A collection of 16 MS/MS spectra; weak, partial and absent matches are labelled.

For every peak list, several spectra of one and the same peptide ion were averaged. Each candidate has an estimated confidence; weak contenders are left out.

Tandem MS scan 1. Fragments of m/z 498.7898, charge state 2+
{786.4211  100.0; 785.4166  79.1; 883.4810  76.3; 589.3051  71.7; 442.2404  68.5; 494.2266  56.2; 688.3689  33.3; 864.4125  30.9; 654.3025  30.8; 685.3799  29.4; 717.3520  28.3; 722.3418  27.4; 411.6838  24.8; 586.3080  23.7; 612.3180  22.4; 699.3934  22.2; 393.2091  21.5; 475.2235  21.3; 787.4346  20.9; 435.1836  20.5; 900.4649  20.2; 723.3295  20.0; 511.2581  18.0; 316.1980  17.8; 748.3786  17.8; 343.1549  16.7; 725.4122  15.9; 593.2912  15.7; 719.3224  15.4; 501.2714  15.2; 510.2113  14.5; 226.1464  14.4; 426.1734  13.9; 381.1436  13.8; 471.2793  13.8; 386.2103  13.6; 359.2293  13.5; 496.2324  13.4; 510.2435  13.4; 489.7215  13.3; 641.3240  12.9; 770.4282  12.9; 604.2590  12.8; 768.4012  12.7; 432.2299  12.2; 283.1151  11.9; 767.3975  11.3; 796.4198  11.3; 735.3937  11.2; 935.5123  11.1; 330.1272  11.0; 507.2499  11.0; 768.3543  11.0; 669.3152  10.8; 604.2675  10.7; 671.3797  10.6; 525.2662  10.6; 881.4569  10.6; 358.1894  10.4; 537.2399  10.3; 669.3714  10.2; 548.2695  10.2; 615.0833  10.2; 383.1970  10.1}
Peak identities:
226.15: y2-H2O
343.15: internal DNI
442.24: y8 2+
471.28: y4
586.31: y5
685.38: y6
735.39: b7-H2O
768.40: y7-H2O
786.42: y7
787.43: y7 isotope
883.48: y8
Call: IPTVDNIPK 99%
Bond coverage: 5 of 8

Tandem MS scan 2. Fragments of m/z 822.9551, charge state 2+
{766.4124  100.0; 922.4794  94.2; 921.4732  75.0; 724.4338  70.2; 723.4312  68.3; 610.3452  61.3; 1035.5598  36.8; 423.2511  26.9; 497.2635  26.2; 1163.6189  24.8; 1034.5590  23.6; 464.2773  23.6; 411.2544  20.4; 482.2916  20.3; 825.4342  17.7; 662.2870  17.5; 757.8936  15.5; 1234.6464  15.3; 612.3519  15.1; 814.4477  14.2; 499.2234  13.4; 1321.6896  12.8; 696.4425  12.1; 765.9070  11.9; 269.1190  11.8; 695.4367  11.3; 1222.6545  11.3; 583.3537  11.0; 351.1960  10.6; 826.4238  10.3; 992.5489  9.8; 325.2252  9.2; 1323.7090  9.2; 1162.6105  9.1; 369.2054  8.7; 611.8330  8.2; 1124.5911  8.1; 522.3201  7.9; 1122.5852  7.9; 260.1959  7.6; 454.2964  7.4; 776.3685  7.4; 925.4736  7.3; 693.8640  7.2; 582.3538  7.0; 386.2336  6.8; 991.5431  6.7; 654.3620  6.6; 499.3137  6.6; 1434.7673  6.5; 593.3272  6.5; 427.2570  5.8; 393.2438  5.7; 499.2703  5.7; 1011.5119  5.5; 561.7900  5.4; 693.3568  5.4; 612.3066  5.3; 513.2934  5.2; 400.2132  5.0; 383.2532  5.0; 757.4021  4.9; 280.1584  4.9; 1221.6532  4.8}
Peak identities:
260.20: y2
393.24: b4-H2O
400.21: internal LSAQ
411.25: b4
423.25: y3
454.30: a5
464.28: b5-H2O
482.29: b5
497.26: internal PLSAQ
522.32: y4
582.35: a6
593.33: b6-NH3
610.35: b6
695.44: a7
723.43: b7
757.40: y14-H2O 2+
757.89: y14-NH3 2+
766.41: y14 2+
814.45: parent-NH3 2+
825.43: y7
826.42: y7 isotope
922.48: y8
992.55: b10
1035.56: y9
1163.62: y10
1222.65: b12
1234.65: y11
1321.69: y12
1434.77: y13
Call: IPLSAQLPGN[Deamidated]MVYIK 99%
Bond coverage: 12 of 14

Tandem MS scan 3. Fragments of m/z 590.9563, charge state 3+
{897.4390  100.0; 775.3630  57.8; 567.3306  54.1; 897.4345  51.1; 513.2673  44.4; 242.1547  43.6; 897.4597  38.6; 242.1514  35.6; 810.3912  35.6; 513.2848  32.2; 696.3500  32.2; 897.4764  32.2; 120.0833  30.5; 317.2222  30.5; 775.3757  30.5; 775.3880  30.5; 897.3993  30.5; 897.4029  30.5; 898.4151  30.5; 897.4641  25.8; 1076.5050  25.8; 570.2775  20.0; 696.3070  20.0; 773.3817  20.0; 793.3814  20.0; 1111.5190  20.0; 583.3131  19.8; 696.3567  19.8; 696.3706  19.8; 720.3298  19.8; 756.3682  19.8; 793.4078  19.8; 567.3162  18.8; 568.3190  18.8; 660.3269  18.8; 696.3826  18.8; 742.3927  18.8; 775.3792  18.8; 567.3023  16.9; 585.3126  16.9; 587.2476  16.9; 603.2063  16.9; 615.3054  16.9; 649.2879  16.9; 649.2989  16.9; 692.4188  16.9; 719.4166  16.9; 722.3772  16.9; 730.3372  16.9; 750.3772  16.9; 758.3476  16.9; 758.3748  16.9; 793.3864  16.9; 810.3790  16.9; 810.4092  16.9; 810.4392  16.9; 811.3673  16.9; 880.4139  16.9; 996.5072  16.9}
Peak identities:
120.08: imm(F)
242.15: b2
317.22: y3
513.27: b5
567.32: y5
660.33: b6
696.36: y6
756.37: y14-H2O 2+
758.35: b7-NH3
775.36: b7
793.38: y7-NH3
810.39: y7
880.41: y8-NH3
897.43: y8
996.51: y9
1111.52: y10
Call: IQDGVFDVSNESYGIK 99%
Bond coverage: 9 of 15

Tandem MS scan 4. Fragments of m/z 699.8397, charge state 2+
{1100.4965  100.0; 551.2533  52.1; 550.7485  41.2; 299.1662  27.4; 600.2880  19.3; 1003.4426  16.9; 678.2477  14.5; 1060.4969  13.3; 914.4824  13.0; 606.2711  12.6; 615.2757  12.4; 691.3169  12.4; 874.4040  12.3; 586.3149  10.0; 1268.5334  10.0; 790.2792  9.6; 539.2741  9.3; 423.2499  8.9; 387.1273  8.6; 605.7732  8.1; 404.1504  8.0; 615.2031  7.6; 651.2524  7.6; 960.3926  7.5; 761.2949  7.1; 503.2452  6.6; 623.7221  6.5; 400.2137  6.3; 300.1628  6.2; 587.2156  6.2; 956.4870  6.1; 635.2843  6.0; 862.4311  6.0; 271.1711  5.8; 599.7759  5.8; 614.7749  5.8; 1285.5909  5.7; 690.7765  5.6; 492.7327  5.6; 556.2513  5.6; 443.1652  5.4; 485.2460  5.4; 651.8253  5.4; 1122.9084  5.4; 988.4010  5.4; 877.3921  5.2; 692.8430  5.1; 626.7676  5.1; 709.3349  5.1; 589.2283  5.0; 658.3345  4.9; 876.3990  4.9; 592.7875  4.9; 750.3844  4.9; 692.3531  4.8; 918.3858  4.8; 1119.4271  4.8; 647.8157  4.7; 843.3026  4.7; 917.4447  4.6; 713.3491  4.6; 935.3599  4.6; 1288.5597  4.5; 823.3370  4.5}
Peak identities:
271.17: a3
299.17: b3
387.13: internal PEC[Carbamidomethyl]
423.25: y3
550.75: y8 2+
551.25: y8 2+ isotope
586.31: y4
605.77: y9-H2O 2+
606.27: y9-NH3 2+
614.77: y9 2+
678.25: internal PEC[Carbamidomethyl]QY
691.32: parent-NH3 2+
874.40: y6
1003.44: y7
1100.50: y8
1268.53: y10-NH3
1285.59: y10
Call: IGQPEC[Carbamidomethyl]QYYLK 99%
Bond coverage: 7 of 10

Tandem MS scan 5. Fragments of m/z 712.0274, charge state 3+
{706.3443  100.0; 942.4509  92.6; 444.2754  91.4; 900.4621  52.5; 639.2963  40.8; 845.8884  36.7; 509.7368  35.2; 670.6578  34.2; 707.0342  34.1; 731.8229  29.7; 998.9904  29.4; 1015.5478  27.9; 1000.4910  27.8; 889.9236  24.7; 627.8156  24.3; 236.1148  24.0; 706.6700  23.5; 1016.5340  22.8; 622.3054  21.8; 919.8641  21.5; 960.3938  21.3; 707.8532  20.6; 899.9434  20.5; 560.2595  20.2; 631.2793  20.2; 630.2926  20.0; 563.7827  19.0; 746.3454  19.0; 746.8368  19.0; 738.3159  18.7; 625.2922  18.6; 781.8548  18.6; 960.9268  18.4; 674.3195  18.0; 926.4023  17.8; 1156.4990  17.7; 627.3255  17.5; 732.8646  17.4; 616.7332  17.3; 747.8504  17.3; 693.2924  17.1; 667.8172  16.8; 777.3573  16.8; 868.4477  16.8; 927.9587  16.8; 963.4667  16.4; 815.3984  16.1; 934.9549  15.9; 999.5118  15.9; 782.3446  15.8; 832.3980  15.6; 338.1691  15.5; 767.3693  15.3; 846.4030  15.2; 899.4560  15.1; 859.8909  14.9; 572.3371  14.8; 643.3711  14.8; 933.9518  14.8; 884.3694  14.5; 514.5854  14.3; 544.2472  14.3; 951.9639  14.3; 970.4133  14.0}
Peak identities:
338.17: b3
444.28: y4
509.74: b9 2+
544.25: internal PANFN
560.26: b10 2+
572.34: y5
627.33: y12 2+
630.29: b12-H2O 2+
639.30: b12 2+
643.37: y6
706.34: parent-NH3 3+
706.67: parent-NH3 3+ isotope
746.35: b14 2+
746.84: b14 2+ isotope
767.37: b7
781.85: b15 2+
782.34: b15 2+ isotope
845.89: b16 2+
846.40: b16 2+ isotope
889.92: y17-H2O 2+
933.95: y18-NH3 2+
942.45: y18 2+
998.99: y19 2+
1015.55: y10
1016.53: y10 isotope
Call: HISPANFNHTGTVDAQPISK 99%
Bond coverage: 11 of 19

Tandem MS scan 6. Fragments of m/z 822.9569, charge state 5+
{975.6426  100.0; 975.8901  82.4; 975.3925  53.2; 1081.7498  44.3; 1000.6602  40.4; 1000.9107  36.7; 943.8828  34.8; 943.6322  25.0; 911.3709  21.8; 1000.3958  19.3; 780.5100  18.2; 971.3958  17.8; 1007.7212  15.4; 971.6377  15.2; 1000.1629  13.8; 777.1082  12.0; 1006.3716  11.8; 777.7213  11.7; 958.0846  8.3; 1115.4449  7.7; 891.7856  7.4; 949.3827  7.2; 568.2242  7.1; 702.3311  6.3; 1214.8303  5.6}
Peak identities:
568.22: y4
891.79: y14 2+
1006.37: y25 3+
Call: IVQEAQTVPKPPSRPDEAEQQEEEDDHDDDDDYDR 60% / something unlisted 40%

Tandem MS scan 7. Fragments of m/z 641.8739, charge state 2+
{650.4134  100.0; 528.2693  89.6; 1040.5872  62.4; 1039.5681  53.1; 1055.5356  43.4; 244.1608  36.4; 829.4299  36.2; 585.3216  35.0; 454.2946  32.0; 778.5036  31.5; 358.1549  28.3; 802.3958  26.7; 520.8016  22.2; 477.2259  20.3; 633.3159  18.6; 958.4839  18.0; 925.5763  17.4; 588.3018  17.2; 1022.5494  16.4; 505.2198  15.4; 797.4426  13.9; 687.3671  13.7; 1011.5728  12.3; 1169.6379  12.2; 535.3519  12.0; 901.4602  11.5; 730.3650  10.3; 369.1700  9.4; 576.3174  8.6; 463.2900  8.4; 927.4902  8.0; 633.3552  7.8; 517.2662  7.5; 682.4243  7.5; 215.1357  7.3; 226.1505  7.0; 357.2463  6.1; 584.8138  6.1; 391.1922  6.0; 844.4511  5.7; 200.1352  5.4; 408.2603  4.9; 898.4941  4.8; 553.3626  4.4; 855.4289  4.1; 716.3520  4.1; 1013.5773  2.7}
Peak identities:
215.14: a2
226.15: y2-H2O
244.16: y2
357.25: y3
358.15: b3
391.19: internal DFK
454.29: y4
463.29: y8 2+
477.23: a4
505.22: b4
520.80: y9 2+
553.36: y5
576.32: y10-H2O 2+
585.32: y10 2+
633.32: b5
633.36: parent-NH3 2+
650.41: y6
730.37: b6
778.50: y7
829.43: b7
925.58: y8
1011.57: a9
1022.55: b9-NH3
1039.57: b9
1040.59: y9
1169.64: y10
Call: IEDFKPVPLPK 99%
Bond coverage: 9 of 10

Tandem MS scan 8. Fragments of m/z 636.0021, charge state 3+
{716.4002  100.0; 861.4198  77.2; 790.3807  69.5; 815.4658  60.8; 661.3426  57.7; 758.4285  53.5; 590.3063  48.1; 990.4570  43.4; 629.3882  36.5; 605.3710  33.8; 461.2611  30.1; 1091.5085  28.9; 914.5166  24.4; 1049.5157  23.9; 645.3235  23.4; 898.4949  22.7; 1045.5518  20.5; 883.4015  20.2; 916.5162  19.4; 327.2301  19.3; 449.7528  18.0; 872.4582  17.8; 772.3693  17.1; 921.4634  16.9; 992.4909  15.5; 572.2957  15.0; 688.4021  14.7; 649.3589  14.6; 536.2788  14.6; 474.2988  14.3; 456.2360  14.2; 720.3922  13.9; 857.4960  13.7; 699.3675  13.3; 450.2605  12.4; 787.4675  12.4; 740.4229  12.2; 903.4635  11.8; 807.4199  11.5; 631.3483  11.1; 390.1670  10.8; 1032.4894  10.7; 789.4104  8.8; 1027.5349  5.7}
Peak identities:
327.23: b3
390.17: internal FGGQ
449.75: b9-H2O 2+
450.26: b9-H2O 2+ isotope
461.26: y4
474.30: b4
572.30: y5-H2O
590.31: y5
661.34: y6
688.40: a7
699.37: b7-NH3
716.40: b7
772.37: y7-H2O
787.47: a8
790.38: y7
815.47: b8
861.42: y8
898.49: b9-H2O
916.52: b9
990.46: y9
1027.53: b10-H2O
1045.55: b10
1091.51: y10
Call: KVVFGGQVTEAEAESLNK 99%
Bond coverage: 10 of 17

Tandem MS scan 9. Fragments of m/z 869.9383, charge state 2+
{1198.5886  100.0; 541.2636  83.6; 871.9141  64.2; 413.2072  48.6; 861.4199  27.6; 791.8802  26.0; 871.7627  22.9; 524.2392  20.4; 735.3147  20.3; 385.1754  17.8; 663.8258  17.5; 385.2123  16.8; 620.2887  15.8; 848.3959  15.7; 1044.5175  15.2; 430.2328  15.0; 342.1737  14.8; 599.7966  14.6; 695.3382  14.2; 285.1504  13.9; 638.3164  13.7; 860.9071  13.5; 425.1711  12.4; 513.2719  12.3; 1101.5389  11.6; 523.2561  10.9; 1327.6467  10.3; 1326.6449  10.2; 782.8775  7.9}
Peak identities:
285.15: b3
342.17: b4
385.18: internal QGAQ
385.21: a5
413.21: b5
513.27: a6
523.26: b6-H2O
524.24: b6-NH3
541.26: b6
599.80: y10 2+
620.29: y4
638.32: b7
663.83: y11 2+
695.34: b8
735.31: y5
782.88: y14-H2O 2+
791.88: y14 2+
848.40: y6
861.42: parent-NH3 2+
1044.52: y8
1101.54: y9
1198.59: y10
1326.64: y11
1327.65: y11 isotope
Call: GVQGAQPGPVLDWMQR 99%
Bond coverage: 10 of 15

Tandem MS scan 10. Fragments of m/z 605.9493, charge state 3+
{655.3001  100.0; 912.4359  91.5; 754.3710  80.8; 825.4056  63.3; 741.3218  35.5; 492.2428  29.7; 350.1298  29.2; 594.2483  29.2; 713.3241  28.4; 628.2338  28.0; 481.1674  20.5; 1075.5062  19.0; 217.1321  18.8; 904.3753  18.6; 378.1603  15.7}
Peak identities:
217.13: a2
350.13: internal YAD
378.16: internal VYD
481.17: internal MYAD
492.24: y4
594.25: b5
655.30: y5
713.32: a6
741.32: b6
754.37: y6
825.41: y7
904.38: b7
912.44: y8
1075.51: y9
Call: IMYADFYSAVYDMVK 99%
Bond coverage: 7 of 14

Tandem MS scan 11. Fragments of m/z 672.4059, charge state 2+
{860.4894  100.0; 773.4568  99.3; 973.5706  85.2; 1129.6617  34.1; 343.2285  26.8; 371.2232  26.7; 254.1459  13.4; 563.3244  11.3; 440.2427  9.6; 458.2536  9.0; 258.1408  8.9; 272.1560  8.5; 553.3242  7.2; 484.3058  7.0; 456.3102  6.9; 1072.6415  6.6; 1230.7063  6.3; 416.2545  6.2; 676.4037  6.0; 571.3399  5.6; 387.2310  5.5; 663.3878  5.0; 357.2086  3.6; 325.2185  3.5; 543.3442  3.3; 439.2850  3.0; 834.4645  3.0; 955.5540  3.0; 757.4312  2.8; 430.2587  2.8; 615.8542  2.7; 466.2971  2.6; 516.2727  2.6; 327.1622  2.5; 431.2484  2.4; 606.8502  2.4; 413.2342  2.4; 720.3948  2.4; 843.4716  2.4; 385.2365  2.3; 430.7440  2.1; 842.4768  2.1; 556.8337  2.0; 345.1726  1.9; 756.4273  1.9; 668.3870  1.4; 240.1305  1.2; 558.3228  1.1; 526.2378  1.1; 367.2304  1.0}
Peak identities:
240.13: internal TGV-H2O
254.15: b3-H2O
258.14: internal TGV
272.16: b3
343.23: a4
357.21: internal GVLS
371.22: b4
387.23: y7 2+
416.25: y4
430.74: y8 2+
456.31: a5
466.30: b5-H2O
484.31: b5
543.34: a6
553.32: b6-H2O
563.32: y5
571.34: b6
606.85: y12-H2O 2+
615.85: y12 2+
663.39: parent-H2O 2+
668.39: b7
676.40: y6
756.43: y7-NH3
773.46: y7
842.48: y8-H2O
843.47: y8-NH3
860.49: y8
955.55: y9-H2O
973.57: y9
1072.64: y10
1129.66: y11
1230.71: y12
Call: ITGVLSPLFAVAR 99%
Bond coverage: 9 of 12

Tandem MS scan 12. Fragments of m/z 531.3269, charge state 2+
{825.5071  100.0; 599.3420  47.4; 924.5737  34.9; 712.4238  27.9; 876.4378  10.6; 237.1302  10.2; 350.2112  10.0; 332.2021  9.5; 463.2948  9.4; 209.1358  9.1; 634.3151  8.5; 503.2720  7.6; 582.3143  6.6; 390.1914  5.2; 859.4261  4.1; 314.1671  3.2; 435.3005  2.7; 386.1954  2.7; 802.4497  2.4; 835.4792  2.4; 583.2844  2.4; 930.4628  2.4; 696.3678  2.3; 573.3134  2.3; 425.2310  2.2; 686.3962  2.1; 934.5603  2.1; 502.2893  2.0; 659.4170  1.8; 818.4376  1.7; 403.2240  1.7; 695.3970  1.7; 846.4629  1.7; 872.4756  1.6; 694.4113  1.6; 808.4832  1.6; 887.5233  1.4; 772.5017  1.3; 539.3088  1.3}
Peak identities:
209.14: a2
237.13: b2
332.20: b3-H2O
350.21: b3
386.20: y3-NH3
403.22: y3
425.23: internal PVLD
435.30: a4
463.29: b4
502.29: y4
582.31: y5-NH3
599.34: y5
659.42: b6
694.41: y6-H2O
695.40: y6-NH3
712.42: y6
772.50: b7
808.48: y7-NH3
825.51: y7
887.52: b8
924.57: y8
Call: HVLLPVLDR 99%
Bond coverage: 8 of 8

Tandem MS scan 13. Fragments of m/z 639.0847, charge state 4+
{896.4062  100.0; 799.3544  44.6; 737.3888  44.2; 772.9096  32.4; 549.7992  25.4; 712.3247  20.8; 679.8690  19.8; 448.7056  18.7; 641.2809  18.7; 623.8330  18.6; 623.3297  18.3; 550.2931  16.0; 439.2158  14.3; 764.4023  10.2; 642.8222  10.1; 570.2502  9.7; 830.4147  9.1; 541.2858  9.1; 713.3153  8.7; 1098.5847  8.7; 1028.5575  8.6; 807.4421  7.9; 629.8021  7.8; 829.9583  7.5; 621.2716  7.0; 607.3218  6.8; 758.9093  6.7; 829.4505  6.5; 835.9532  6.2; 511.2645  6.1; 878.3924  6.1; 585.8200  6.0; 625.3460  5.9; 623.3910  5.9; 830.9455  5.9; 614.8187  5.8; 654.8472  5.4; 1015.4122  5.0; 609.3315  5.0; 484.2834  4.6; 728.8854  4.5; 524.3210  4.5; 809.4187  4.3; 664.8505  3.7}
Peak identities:
439.22: y3
448.71: y8 2+
541.29: b9-NH3 2+
549.80: b9 2+
550.29: b9 2+ isotope
570.25: y4
614.82: b10-NH3 2+
623.33: b10 2+
623.39: b5
623.83: b10 2+ isotope
641.28: y5
679.87: b11 2+
712.32: y6
728.89: b12-NH3 2+
737.39: b12 2+
764.40: b13-NH3 2+
772.91: b13 2+
799.35: y7
829.45: b14 2+
829.96: b14 2+ isotope
878.39: y8-H2O
896.41: y8
1098.58: b9
Call: KRPLQFEQAFLDALPSAAMYEK 99%
Bond coverage: 12 of 21

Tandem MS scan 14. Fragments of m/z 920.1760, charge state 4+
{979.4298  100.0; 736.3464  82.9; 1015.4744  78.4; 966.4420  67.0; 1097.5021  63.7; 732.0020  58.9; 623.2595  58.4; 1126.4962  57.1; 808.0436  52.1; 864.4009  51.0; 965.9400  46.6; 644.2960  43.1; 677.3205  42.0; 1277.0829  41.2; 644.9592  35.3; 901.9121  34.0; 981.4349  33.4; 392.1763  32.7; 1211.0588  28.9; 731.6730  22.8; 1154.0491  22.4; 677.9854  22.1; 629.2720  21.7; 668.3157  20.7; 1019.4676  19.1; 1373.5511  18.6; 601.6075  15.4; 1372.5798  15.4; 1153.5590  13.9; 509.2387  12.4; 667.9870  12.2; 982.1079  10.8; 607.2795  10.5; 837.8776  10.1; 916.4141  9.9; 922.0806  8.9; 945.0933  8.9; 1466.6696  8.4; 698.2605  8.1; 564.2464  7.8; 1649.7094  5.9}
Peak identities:
392.18: internal YID
601.61: b15 3+
623.26: y5
629.27: y10 2+
644.30: b16 3+
677.32: b17 3+
731.67: b18 3+
732.00: b18 3+ isotope
736.35: y6
837.88: b14 2+
864.40: y7
901.91: b15 2+
965.94: b16 2+
966.44: b16 2+ isotope
979.43: y8
981.43: b24 3+
1015.47: b17 2+
1126.50: y9
1153.56: b19 2+
1154.05: b19 2+ isotope
1211.06: b20 2+
Call: IHHEINQFC[Carbamidomethyl]SAHSLQQVYIDMFDQIDETMK 90%
Bond coverage: 12 of 29

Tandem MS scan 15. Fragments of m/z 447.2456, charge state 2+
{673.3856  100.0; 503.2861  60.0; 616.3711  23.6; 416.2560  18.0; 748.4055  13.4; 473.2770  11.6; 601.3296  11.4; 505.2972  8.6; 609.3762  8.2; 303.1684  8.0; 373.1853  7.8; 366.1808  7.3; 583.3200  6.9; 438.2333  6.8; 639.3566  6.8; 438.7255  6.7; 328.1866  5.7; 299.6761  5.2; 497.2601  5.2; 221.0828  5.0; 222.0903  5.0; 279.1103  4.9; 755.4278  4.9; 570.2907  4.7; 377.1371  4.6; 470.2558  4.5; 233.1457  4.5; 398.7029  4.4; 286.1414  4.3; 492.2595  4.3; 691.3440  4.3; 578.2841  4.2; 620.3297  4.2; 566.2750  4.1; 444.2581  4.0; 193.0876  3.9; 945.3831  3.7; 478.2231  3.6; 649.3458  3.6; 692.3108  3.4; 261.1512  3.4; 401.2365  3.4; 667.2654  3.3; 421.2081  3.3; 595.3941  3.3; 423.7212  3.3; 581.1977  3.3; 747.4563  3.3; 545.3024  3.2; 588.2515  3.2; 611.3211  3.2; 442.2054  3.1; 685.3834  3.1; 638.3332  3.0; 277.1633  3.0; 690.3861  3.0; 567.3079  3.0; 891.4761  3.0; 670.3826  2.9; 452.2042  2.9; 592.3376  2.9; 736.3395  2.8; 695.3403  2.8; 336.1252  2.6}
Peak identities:
303.17: y3
373.19: b4-H2O
416.26: y4
421.21: internal YGLS
438.23: parent-H2O 2+
438.73: parent-NH3 2+
478.22: b5
503.29: y5
616.37: y6
673.39: y7
Call: GYGLSIAGR 99%
Bond coverage: 5 of 8

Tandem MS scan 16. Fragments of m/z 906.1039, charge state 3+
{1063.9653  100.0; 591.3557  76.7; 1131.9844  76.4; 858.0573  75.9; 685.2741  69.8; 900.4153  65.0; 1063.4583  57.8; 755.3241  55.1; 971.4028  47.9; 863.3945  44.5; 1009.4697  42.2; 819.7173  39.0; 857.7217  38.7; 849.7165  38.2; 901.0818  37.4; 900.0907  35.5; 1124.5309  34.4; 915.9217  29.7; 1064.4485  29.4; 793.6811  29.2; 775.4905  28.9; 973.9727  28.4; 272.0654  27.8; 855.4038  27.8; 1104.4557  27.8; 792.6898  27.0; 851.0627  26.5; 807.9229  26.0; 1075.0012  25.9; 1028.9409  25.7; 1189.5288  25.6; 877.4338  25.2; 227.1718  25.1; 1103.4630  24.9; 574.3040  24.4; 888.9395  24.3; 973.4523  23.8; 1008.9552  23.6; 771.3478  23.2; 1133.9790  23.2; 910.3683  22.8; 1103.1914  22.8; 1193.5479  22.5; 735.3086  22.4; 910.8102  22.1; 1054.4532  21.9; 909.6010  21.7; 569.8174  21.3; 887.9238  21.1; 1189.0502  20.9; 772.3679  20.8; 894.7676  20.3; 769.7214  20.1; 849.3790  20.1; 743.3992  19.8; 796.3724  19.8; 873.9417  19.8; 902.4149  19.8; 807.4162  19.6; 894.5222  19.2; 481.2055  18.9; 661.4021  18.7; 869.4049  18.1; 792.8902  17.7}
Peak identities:
574.30: b11 2+
591.36: b6
685.27: y12 2+
775.49: b8
807.42: b15 2+
807.92: b15 2+ isotope
849.38: y23 3+
849.72: y23 3+ isotope
900.09: parent-H2O 3+
900.42: parent-NH3 3+
915.92: b17 2+
971.40: y17 2+
973.45: b18 2+
1008.96: b19 2+
1009.47: b19 2+ isotope
1054.45: y19-H2O 2+
1063.46: y19 2+
1063.97: y19 2+ isotope
1103.46: y10
1104.46: y10 isotope
1131.98: y20 2+
Call: IGGILHALEGWTVHEC[Carbamidomethyl]GDAMVHADK 90%
Bond coverage: 10 of 24

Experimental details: organism=Zea mays. Fragmented using CID.